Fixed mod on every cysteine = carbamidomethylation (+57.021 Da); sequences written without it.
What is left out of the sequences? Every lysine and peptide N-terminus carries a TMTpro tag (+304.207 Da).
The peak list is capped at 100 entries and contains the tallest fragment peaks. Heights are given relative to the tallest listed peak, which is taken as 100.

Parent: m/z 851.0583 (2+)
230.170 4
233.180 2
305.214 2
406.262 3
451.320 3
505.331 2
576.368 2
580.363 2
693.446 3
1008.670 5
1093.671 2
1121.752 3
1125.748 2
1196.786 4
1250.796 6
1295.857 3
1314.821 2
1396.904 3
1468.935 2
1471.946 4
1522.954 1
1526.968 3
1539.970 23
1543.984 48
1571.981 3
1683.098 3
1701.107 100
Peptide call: TVAKLEK
Confidence: 99%
Formula: C59[13C]21H140N12[15N]6O20
Error: +0.1 ppm
Backbone bonds with an ion: 6 of 6
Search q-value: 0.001
Species: Python bivittatus
Order not shown by the fragments: none
Annotated peaks: p 1701.107, b6 1250.796, b4 1008.670, y5 1196.786, y1 451.320, y6 1295.857, b5 1121.752, b1 406.262, y3 693.446, b2 505.331, intact tag 305.214, y2 580.363, y4 1125.748, b3 576.368

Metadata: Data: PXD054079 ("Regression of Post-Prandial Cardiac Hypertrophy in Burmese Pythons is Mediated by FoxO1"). The sample was prepared from Python bivittatus. The sample: material: heart ventricle tissue; mixed: pooled feeding timepoints (TMT multiplex). Proteolytic enzyme: trypsin. Instrument for these spectra: Q Exactive HF-X. Note that fragments of known charge are reported as if singly charged.